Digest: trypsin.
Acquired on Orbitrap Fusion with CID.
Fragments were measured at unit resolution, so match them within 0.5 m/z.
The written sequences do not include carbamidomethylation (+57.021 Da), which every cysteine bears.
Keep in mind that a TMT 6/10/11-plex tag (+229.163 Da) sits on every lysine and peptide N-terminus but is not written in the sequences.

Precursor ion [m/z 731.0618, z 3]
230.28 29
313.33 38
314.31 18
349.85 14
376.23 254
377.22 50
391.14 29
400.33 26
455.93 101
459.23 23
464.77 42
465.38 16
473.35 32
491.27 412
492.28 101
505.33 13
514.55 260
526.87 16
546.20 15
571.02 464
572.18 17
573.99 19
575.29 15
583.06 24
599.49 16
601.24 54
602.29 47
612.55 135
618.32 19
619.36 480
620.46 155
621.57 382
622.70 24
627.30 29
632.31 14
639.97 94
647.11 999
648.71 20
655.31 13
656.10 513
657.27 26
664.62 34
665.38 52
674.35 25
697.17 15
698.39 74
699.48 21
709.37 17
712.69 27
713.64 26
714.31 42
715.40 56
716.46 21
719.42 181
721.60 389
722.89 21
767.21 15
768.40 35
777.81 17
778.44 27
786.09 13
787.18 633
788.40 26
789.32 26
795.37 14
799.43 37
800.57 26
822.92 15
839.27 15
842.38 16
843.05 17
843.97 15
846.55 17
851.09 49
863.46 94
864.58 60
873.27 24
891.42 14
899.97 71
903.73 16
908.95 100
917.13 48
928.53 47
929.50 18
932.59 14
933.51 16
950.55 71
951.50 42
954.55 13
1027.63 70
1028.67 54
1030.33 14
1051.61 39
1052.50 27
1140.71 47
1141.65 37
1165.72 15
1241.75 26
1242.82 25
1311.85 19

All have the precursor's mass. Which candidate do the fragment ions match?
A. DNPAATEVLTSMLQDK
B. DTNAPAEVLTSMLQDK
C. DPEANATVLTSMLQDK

A = DNPAATEVLTSMLQDK.

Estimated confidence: almost certain
Interpreted peaks: {"b13²⁺": 787.18, "b11-H2O²⁺": 656.10, "y3": 619.36, "b9²⁺": 571.02, "y2": 491.27, "b12-H2O²⁺": 721.60, "b10²⁺": 621.57, "b8²⁺": 514.55, "y1": 376.23, "y3 M+1": 620.46, "b10-H2O²⁺": 612.55, "y2 M+1": 492.28, "y5": 863.46, "b5": 698.39, "y6": 950.55, "b8": 1027.63, "y5 M+1": 864.58, "y4-NH3": 715.40, "b8 M+1": 1028.67, "y1 M+1": 377.22, "b14²⁺": 851.09, "b9": 1140.71, "b7": 928.53, "y6 M+1": 951.50, "y7": 1051.61, "b6": 799.43, "b9 M+1": 1141.65, "y2-H2O": 473.35, "b4": 627.30, "y7 M+1": 1052.50, "b10": 1241.75, "b10 M+1": 1242.82, "y8²⁺": 583.06, "b2": 459.23, "b5 M+1": 699.48, "y4-NH3 M+1": 716.46, "b7 M+1": 929.50}